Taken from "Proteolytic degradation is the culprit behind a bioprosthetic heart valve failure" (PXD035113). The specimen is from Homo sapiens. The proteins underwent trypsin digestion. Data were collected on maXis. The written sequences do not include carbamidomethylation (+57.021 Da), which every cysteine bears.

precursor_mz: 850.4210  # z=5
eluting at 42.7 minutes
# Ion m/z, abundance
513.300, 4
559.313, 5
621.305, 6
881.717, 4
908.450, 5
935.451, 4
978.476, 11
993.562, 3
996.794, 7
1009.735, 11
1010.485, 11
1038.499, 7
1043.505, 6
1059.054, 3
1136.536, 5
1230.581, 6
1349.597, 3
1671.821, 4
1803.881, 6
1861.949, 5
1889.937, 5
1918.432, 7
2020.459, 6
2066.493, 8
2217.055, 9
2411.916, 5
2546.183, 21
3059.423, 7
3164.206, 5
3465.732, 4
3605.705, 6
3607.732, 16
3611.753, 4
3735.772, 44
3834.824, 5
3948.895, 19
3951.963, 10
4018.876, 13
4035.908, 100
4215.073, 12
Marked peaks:
y5: 559.313
y8: 908.450
y19: 2217.055
y22: 2546.183
y32²⁺: 1803.881
y33: 3735.772
y34: 3834.824
y35: 3948.895
y36: 4035.908
b5: 513.300
b33³⁺: 1230.581
y36-NH3: 4018.876
y37-NH3²⁺: 2066.493
Ranked matches: {"VLSNVESGFSLKPCALSEIGCHMNIFQHLAFSDVDVAR": "possible"}
Precursor neutral mass: 4247.069 Da